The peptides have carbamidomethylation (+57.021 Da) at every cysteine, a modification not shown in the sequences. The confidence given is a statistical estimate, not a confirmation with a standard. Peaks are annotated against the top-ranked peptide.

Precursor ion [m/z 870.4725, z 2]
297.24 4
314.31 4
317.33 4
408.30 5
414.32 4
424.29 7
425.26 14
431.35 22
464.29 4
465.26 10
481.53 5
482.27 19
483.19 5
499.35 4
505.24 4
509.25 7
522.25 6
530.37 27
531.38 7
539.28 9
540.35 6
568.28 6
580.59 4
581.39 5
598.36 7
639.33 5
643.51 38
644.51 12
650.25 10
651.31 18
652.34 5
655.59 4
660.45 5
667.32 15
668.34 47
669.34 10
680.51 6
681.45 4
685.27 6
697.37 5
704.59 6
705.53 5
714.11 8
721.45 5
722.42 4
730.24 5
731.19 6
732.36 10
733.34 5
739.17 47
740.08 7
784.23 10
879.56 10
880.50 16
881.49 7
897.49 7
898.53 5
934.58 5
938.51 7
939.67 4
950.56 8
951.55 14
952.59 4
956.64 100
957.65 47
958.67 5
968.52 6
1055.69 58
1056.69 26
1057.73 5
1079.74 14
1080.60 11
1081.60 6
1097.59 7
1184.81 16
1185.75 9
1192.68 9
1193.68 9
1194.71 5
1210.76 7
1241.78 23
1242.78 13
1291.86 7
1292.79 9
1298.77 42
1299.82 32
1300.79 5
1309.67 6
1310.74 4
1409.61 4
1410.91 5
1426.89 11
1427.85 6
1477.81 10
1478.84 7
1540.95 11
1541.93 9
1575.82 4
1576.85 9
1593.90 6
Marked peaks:
956.64  y9
1055.69  y10
957.65  y9 isotope
668.34  b7-NH3
1298.77  y13
643.51  y6
1299.82  y13 isotope
530.37  y5
1056.69  y10 isotope
1241.78  y12
431.35  y4
482.27  b5-NH3
880.50  b9-NH3
1184.81  y11
667.32  b7-H2O
425.26  b4-NH3
951.55  b10-NH3
1242.78  y12 isotope
644.51  y6 isotope
1540.95  y15
1426.89  y14
669.34  b7-NH3 isotope
1477.81  b15-NH3
879.56  b9-H2O
650.25  y13(2+)
1576.85  b16-NH3
1192.68  b12-H2O
539.28  b6-NH3
1292.79  b13-NH3
1185.75  y11 isotope
1541.93  y15 isotope
950.56  b10-H2O
714.11  y14(2+)
1210.76  b12
1291.86  b13-H2O
531.38  y5 isotope
881.49  b9-NH3 isotope
424.29  b4-H2O
897.49  b9
1097.59  b11
1478.84  b15-NH3 isotope
685.27  b7
968.52  b10
1427.85  y14 isotope
1309.67  b13
483.19  b5-NH3 isotope
952.59  b10-NH3 isotope
297.24  b3-NH3
314.31  b3
1310.74  b13 isotope
499.35  b5
317.33  y3
1575.82  b16-H2O
Suggested sequence: QANQGGEVLAEIVNAVK
Confidence in the match: almost certain, 99%
Modified residues: none | Error: +5.2 ppm | Cleavages seen: 13 of 16 | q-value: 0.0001 | Source protein: Mcp protein (mcp, Q6MPC5) | Protein positions: 392-408 | Observed mass: 1738.930 Da | Order taken from the database: Q1-A2, A15-K17

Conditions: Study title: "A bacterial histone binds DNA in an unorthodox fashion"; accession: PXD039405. The sample: organism: Bdellovibrio bacteriovorus; material: cells; extract: sucrose gradient top fraction (soluble cytosolic proteins); method: LTQ Orbitrap Velos, CID, 120 min stepped gradient. Digestion protease: trypsin. Fragmentation type: CID. MS2 resolution: low (0.5 m/z tolerance).